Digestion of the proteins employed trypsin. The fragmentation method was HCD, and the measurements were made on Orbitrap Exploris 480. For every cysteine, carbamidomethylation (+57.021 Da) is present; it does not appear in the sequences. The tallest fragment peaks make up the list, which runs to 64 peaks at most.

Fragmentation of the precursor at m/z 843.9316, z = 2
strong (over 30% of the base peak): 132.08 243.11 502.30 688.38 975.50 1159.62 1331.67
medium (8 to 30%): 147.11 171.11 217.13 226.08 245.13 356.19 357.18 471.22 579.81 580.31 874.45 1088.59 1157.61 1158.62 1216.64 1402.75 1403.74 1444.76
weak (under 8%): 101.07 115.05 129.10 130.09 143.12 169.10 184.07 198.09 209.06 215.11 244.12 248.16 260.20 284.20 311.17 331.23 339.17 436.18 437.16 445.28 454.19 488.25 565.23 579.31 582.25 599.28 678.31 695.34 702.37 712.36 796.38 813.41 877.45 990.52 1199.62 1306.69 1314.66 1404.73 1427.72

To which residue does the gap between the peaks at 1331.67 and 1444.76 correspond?
The observed gap, 113.09, agrees with the residue mass of leucine or isoleucine (L/I), 113.08.

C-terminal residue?
Lysine, K.

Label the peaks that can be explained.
{"immonium Q": 101.07, "y1-H2O": 129.10, "y1-NH3": 130.09, "y1": 147.11, "a2": 215.11, "b2-NH3": 226.08, "b2": 243.11, "y2": 260.20, "y3": 331.23, "b3-NH3": 339.17, "b3": 356.19, "int. QLD": 357.18, "y4": 445.28, "b4-NH3": 454.19, "b4": 471.22, "y5": 502.30, "b5-NH3": 582.25, "b5": 599.28, "y6": 688.38, "b6-NH3": 695.34, "b6": 712.36, "b7-NH3": 796.38, "b7": 813.41, "y7": 874.45, "y8": 975.50, "y9": 1088.59, "y10-NH3": 1199.62, "y10": 1216.64, "y11-NH3": 1314.66, "y11": 1331.67, "y12-NH3": 1427.72, "y12": 1444.76}

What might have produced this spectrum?
NQLDQLTWWGNALK
Assignment confidence: 0.99
Runners-up: n/a

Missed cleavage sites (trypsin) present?
None.

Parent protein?
FMN reductase (RL4637, Q1MAB8, Rhizobium johnstonii), residues 171 to 184 (other genes whose proteins hold it: 10).

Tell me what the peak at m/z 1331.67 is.
The peak at m/z 1331.67 is y11: the last 11 residues (DQLTWWGNALK), charge 1+.